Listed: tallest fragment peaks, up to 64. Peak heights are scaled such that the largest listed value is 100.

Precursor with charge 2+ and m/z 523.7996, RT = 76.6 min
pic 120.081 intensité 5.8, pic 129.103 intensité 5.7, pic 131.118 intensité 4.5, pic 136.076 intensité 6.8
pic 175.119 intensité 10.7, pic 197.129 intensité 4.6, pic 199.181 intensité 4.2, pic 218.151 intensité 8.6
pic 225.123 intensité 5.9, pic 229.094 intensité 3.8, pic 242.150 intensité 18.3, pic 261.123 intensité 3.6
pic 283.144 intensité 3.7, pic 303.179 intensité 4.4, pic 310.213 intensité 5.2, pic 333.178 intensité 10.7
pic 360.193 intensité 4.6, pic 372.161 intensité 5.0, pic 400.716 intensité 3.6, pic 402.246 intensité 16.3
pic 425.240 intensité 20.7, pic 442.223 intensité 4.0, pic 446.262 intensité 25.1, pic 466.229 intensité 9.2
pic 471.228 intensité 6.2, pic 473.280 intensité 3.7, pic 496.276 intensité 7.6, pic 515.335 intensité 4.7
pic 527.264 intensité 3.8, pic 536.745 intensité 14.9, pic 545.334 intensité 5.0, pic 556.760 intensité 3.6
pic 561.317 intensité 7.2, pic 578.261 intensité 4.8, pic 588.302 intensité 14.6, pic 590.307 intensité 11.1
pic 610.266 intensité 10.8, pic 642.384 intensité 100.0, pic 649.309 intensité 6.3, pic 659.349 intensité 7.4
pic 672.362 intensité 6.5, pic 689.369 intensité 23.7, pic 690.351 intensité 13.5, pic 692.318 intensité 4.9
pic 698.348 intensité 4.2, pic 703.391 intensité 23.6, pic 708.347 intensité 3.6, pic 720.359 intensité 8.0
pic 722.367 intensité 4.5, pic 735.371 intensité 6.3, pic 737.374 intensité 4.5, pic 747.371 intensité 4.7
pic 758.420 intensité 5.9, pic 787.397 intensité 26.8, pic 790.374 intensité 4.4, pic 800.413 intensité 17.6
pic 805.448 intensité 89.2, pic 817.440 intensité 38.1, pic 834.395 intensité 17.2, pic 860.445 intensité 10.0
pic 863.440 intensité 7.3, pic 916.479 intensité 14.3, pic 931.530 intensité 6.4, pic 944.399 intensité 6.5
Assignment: IQYPVLDAK (confident)
Molecular formula: C49H79N11O14 | Explained intensity: 44% | Cleavages seen: 6 of 8 | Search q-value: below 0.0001 | Source protein: Myosin light chain 2, putative (BN1205_054400, V5B269) | Location: 202-210 | Order taken from the database: I1-Q2, A8-K9
Identified fragments: 218.151 -> y_2 +AK, 333.178 -> y_3 +D, 446.262 -> y_4 +L, 545.334 -> y_5 +V, 642.384 -> y_6 +P, 805.448 -> y_7 +Y, 242.150 -> b_2 +IQ, 129.103 -> y_1-H2O, 916.479 -> y_8-NH3, 225.123 -> b_2-NH3, 310.213 -> int PVL, 360.193 -> int YPV, 425.240 -> int PVLD, 473.280 -> int YPVL, 496.276 -> int PVLDA, 136.076 -> imm(Y)

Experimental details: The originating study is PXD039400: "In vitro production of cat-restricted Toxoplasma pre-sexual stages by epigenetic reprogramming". The study's record names Homo sapiens and Toxoplasma gondii RH. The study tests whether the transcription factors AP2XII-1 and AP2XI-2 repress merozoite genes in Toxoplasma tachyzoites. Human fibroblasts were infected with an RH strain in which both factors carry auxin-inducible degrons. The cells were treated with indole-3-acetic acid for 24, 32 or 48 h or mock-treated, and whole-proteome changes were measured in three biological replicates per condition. Sample details: strain: RH AP2XII-1 mAID / AP2XI-2 mAID; material: infected human foreskin fibroblast cells; genotype: AP2XII-1 and AP2XI-2 conditional double knockdown (auxin-inducible degron); treatment: indole-3-acetic acid (AP2 depletion); time: 48 h; medium: DMEM with 10% fetal bovine serum. Protease for the digest: trypsin. Instrument of acquisition: Q Exactive HF.